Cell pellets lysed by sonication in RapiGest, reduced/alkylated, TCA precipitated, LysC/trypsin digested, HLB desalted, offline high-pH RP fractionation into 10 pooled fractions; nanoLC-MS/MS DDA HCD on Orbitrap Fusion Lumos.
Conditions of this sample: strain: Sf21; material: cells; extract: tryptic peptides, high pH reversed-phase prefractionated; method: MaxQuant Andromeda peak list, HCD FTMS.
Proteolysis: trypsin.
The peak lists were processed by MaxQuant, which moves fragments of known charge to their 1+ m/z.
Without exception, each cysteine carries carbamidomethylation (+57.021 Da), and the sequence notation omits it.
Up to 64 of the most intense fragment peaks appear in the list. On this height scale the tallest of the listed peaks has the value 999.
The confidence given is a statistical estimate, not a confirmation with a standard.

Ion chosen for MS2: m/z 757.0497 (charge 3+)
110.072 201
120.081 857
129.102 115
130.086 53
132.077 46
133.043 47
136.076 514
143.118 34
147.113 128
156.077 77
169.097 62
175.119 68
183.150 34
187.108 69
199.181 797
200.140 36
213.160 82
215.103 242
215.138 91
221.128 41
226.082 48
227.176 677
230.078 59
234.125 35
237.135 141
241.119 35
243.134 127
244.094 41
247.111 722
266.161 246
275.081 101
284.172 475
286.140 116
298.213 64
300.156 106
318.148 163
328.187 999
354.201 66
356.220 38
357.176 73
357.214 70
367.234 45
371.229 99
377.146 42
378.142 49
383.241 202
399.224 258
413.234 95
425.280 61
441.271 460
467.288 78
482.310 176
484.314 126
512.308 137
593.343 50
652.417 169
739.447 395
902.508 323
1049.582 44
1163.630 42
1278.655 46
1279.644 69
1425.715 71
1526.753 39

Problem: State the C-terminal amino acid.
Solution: Lysine, written K.

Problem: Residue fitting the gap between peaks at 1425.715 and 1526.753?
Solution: The gap equals 101.038 and corresponds to threonine (T), which has a residue mass of 101.048.

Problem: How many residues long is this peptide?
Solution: Number of residues: 19.

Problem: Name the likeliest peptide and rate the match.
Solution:
- ILIENCTFDNFYSGIVVHK - confident

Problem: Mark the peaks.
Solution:
110.072	imm. H
120.081	imm. F
129.102	y1-18
130.086	y1-17
133.043	imm. C(cam)
136.076	imm. Y
147.113	y1
199.181	a2
213.160	int IV
215.138	int IE-28
226.082	int EN-18
227.176	b2
230.078	int DN
237.135	int VH
243.134	int IE
244.094	int EN
266.161	y2-18
275.081	int NC
284.172	y2
356.220	int LIE
357.176	int IEN
357.214	int SGIV
377.146	int FDN
383.241	y3
482.310	y4
652.417	y6
739.447	y7
902.508	y8
1049.582	y9
1163.630	y10
1278.655	y11
1425.715	y12
1526.753	y13

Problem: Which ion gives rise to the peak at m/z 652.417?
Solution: m/z: 652.417 | Ion: y6 | Description: the last 6 residues (GIVVHK), charge 1+

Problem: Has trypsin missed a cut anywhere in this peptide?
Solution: Missed sites: 0.

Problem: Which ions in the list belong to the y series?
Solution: y1, y2, y3, y4, y6, y7, y8, y9, y10, y11, y12 and y13.